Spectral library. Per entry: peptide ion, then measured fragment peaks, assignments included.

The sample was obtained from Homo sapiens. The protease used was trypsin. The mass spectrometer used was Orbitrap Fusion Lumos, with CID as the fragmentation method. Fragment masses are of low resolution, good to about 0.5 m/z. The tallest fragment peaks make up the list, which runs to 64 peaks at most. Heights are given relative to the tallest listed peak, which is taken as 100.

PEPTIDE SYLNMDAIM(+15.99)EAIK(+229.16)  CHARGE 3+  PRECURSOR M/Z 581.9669
"223.20","4"
"245.10","4"
"250.98","4" "b2"
"277.02","2"
"345.26","2" "y4²⁺"
"348.13","2"
"364.13","6" "b3"
"375.17","3"
"376.23","100" "y1"
"377.18","12" "y1 M+1"
"409.84","3"
"418.79","20" "y5²⁺"
"461.13","4" "b4-NH3"
"466.18","2"
"475.29","7" "y6²⁺"
"478.22","6" "b4"
"488.26","1"
"489.34","74" "y2"
"490.28","9" "y2 M+1"
"495.18","1"
"510.91","7" "y7²⁺"
"528.29","6" "b9²⁺"
"532.21","2"
"559.28","4"
"560.42","10" "y3"
"564.06","2"
"568.39","11" "y8²⁺"
"570.03","2"
"572.94","2"
"592.06","3"
"592.82","20" "b10²⁺"
"609.19","11" "b5"
"610.29","2" "b5 M+1"
"614.41","4"
"619.29","7" "b11-H2O²⁺"
"620.44","3"
"628.37","86" "b11²⁺"
"629.58","2"
"633.87","6" "y9²⁺"
"638.68","1"
"647.20","3"
"670.98","6"
"676.09","5"
"681.89","4"
"684.92","89" "b12²⁺"
"685.80","4"
"689.44","7" "y4"
"690.92","11" "y10²⁺"
"724.29","6" "b6"
"747.58","9" "y11²⁺"
"760.30","3"
"778.15","6"
"795.30","3" "b7"
"891.32","2" "b8-NH3"
"892.25","3"
"908.37","10" "b8"
"909.48","3" "b8 M+1"
"1005.46","2"
"1055.38","4" "b9"
"1142.50","3"
"1184.40","7" "b10"
"1185.37","3" "b10 M+1"
"1255.55","25" "b11"
"1256.45","7" "b11 M+1"
Confidence: 0.99

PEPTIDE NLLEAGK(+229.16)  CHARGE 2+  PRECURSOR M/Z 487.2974
"200.16","13" "a2"
"201.12","5"
"215.16","16"
"228.18","22" "b2"
"243.12","36"
"313.26","6" "a3"
"314.17","14"
"330.25","7"
"341.26","50" "b3"
"342.21","7"
"356.22","7"
"366.21","6"
"373.78","22" "y5²⁺"
"376.31","62" "y1"
"387.63","10"
"401.28","5"
"402.29","6"
"413.30","10"
"415.31","5" "y2-H2O"
"429.29","12"
"430.55","6"
"432.31","4"
"433.32","100" "y2"
"434.28","14" "y2 M+1"
"437.74","5"
"447.34","14"
"452.26","5" "b4-H2O"
"454.30","5"
"469.40","22"
"470.28","52" "b4"
"471.31","8" "b4 M+1"
"473.21","11"
"475.42","26"
"478.44","53" "p-H2O²⁺"
"481.26","8"
"481.93","5"
"500.29","9"
"504.37","76" "y3"
"505.34","12" "y3 M+1"
"524.39","13" "b5-NH3"
"528.34","7"
"531.28","6"
"541.32","47" "b5"
"542.32","18" "b5 M+1"
"546.39","18"
"560.41","6"
"562.38","15"
"581.37","14" "b6-NH3"
"591.74","5"
"598.29","10" "b6"
"599.40","22"
"600.52","9"
"618.30","23"
"619.23","5"
"633.43","81" "y4"
"634.44","14" "y4 M+1"
"652.22","7"
"653.16","14"
"661.36","14"
"731.42","59"
"732.35","13"
"746.51","37" "y5"
"747.47","8" "y5 M+1"
"760.45","9"
Confidence: 0.98

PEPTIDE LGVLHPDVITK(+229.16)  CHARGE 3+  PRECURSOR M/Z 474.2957
"159.02","13"
"163.04","2"
"176.11","5"
"199.11","5"
"215.20","2"
"216.07","100"
"227.14","8"
"230.16","5"
"239.13","16" "y2²⁺"
"295.73","6"
"298.09","3"
"336.16","2"
"338.11","2"
"342.15","4"
"357.88","2"
"374.47","2"
"375.37","3"
"376.28","28" "y1"
"377.24","3" "y1 M+1"
"393.34","7"
"395.20","9"
"416.30","11" "b8²⁺"
"417.59","3"
"421.94","12"
"423.21","3"
"433.20","3"
"440.27","6"
"445.32","5"
"446.31","4"
"447.37","4"
"451.18","7"
"456.19","7"
"457.93","3"
"458.91","46"
"462.21","2"
"463.46","4"
"465.41","39"
"466.39","4"
"468.39","35" "p-H2O³⁺"
"478.24","3"
"501.07","3"
"505.00","3"
"508.27","5"
"514.32","5"
"520.21","5"
"523.41","16" "b10²⁺"
"537.99","2"
"553.34","5"
"561.36","3"
"567.56","2"
"576.49","11" "y8²⁺"
"579.36","4"
"587.27","2"
"590.34","3" "y3"
"626.09","15" "y9²⁺"
"654.53","17" "y10²⁺"
"721.33","18"
"722.36","6"
"785.37","5"
"831.46","22" "b8"
"832.44","8" "b8 M+1"
"845.53","3"
"944.55","7" "b9"
"945.44","2" "b9 M+1"
Confidence: 0.99

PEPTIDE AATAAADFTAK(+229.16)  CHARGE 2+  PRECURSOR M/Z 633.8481
"226.07","4" "b3-H2O"
"297.13","13" "b4-H2O"
"315.07","4" "b4"
"341.18","3"
"368.19","19" "b5-H2O"
"375.55","3"
"376.30","97" "y1"
"377.12","8" "y1 M+1"
"386.18","18" "b5"
"430.42","6"
"439.29","20" "b6-H2O"
"447.30","100" "y2"
"448.33","8" "y2 M+1"
"457.21","18" "b6"
"476.45","4"
"512.24","7"
"536.50","3"
"548.40","84" "y3"
"549.31","8" "y3 M+1"
"554.10","15"
"562.84","20" "y9²⁺"
"572.24","26" "b7"
"573.22","3" "b7 M+1"
"589.30","4"
"598.81","3"
"602.77","3"
"607.71","8"
"613.53","7"
"615.89","17"
"616.85","3"
"625.00","79" "p-H2O²⁺"
"664.13","10"
"695.46","44" "y4"
"696.34","7" "y4 M+1"
"701.33","18" "b8-H2O"
"702.33","4" "b8-H2O M+1"
"705.18","3"
"713.50","5"
"719.37","41" "b8"
"720.40","7" "b8 M+1"
"726.25","3"
"731.35","3"
"749.34","3"
"763.96","4"
"784.36","3"
"801.67","3"
"802.42","31" "b9-H2O"
"803.37","5" "b9-H2O M+1"
"810.49","55" "y5"
"811.43","10" "y5 M+1"
"819.57","3"
"820.44","41" "b9"
"821.39","8" "b9 M+1"
"855.43","8"
"863.53","4"
"873.45","39" "b10-H2O"
"874.44","6" "b10-H2O M+1"
"881.50","53" "y6"
"882.52","10" "y6 M+1"
"891.46","39" "b10"
"892.45","5" "b10 M+1"
"952.61","18" "y7"
"953.53","4" "y7 M+1"
"1023.58","3" "y8"
Confidence: 0.99

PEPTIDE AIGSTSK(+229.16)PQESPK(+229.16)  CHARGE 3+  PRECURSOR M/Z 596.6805
"359.06","12"
"376.14","24" "y1"
"393.77","12"
"402.80","74"
"410.88","20"
"419.70","42"
"420.52","15"
"423.90","16"
"428.60","37"
"429.30","17"
"437.83","34" "b7²⁺"
"457.79","100" "y6²⁺"
"459.25","60"
"460.20","32"
"461.05","13"
"473.31","75" "y2"
"474.36","28" "y2 M+1"
"475.35","12"
"492.69","12"
"512.84","12"
"517.73","13"
"531.69","12"
"535.24","55"
"536.03","11"
"550.42","16" "b9²⁺"
"560.42","28" "y3"
"564.17","20"
"564.93","16"
"569.35","14"
"575.41","21"
"578.82","46"
"584.68","60"
"587.64","37"
"590.68","29"
"614.65","13"
"615.43","15"
"636.59","24" "y7²⁺"
"640.19","12"
"649.39","22"
"658.43","42" "b11²⁺"
"679.76","14"
"684.49","12"
"690.47","17"
"718.39","11"
"719.35","12"
"720.40","14"
"730.74","13" "y9²⁺"
"732.38","16"
"733.36","31"
"734.39","28"
"777.57","35"
"802.55","31" "y11²⁺"
"816.02","17"
"817.20","13"
"874.48","55" "b7"
"914.59","96" "y6"
"915.47","22" "y6 M+1"
"984.43","18"
"985.52","11"
"1034.62","18"
"1035.60","27"
"1036.69","32"
"1037.63","23"
"1038.62","14"
Confidence: 0.99

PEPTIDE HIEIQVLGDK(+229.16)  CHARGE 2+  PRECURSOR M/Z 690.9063
"223.13","15" "a2"
"251.11","28" "b2"
"344.17","4"
"362.17","29" "b3-H2O"
"363.19","5"
"376.29","43" "y1"
"377.21","4" "y1 M+1"
"380.18","12" "b3"
"433.19","2"
"465.30","5" "a4"
"491.29","16" "y2"
"492.37","2" "y2 M+1"
"493.21","21" "b4"
"494.21","3" "b4 M+1"
"510.25","2"
"523.30","3"
"547.63","5"
"548.29","98" "y3"
"549.19","15" "y3 M+1"
"583.32","3"
"588.69","3"
"594.53","3"
"607.30","4"
"613.34","3"
"621.33","27" "b5"
"622.38","5"
"661.41","78" "y4"
"662.39","10" "y4 M+1"
"673.36","5"
"679.29","3"
"682.11","18" "p-H2O²⁺"
"702.46","4" "b6-H2O"
"703.30","4"
"720.35","52" "b6"
"721.38","13" "b6 M+1"
"730.54","3"
"760.44","46" "y5"
"761.46","9" "y5 M+1"
"766.46","3"
"775.33","2"
"805.52","6" "a7"
"811.59","3"
"816.46","3" "b7-NH3"
"820.49","3"
"833.47","58" "b7"
"834.53","13" "b7 M+1"
"848.81","2"
"870.54","5" "y6-H2O"
"871.50","12" "y6-NH3"
"872.51","3"
"888.54","37" "y6"
"889.46","9" "y6 M+1"
"890.45","16" "b8"
"891.51","4" "b8 M+1"
"1001.62","38" "y7"
"1002.59","8" "y7 M+1"
"1005.48","25" "b9"
"1006.54","7" "b9 M+1"
"1112.66","6" "y8-H2O"
"1113.63","3"
"1130.68","100" "y8"
"1131.64","25" "y8 M+1"
"1132.51","4"
"1243.80","6" "y9"
Confidence: 0.99